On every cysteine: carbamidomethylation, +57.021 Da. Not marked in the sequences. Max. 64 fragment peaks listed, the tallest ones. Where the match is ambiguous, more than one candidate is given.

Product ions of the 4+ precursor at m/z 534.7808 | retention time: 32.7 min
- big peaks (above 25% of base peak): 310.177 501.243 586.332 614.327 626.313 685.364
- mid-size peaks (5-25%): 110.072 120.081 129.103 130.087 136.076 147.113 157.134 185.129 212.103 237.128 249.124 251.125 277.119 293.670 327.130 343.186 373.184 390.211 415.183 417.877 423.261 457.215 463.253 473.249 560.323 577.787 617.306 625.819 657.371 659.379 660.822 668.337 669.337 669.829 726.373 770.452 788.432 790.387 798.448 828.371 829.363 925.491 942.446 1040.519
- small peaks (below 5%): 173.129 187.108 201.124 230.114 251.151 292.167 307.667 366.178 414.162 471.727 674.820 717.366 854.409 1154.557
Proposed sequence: DRTQIALSPNN[Deamidated]HEVHIYK, 85%; or DRTQIALSPN[Deamidated]NHEVHIYK, 10%
Modifications: deamidation on N11
Elemental formula: C93H146N28O30
Matched intensity: 81%
Bond coverage: 14 of 17
Organism: Homo sapiens
Precursor neutral mass: 2135.094 Da
Peaks accounted for (best match): immonium H 110.072; y1-18 129.103; y1-17 130.087; immonium Y 136.076; y1 147.113; internal-IA-28 157.134; internal-LS-28 173.129; internal-IA 185.129; internal-LS 201.124; internal-PN 212.103; internal-TQ 230.114; b4(2+) 251.125; internal-HI 251.151; y2-18 292.167; b5(2+) 307.667; y2 310.177; internal-PNN[Deamidated] 327.130; b6(2+) 343.186; internal-HEV 366.178; b3 373.184; internal-SPNN[Deamidated] 414.162; y10(3+) 417.877; y3 423.261; y7(2+) 463.253; a4 473.249; b4 501.243; y4 560.323; y9(2+) 577.787; a5 586.332; b5 614.327; y10-18(2+) 617.306; y10(2+) 626.313; a6 657.371; y11-18(2+) 660.822; b6-17 668.337; y11(2+) 669.829; b6 685.364; y12-18(2+) 717.366; y12(2+) 726.373; a7 770.452; y6 788.432; b7 798.448; y7 925.491; y8 1040.519; y9 1154.557

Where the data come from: The specimen is from Homo sapiens. Peptides were generated by digestion with trypsin. Spectra were acquired by HCD fragmentation.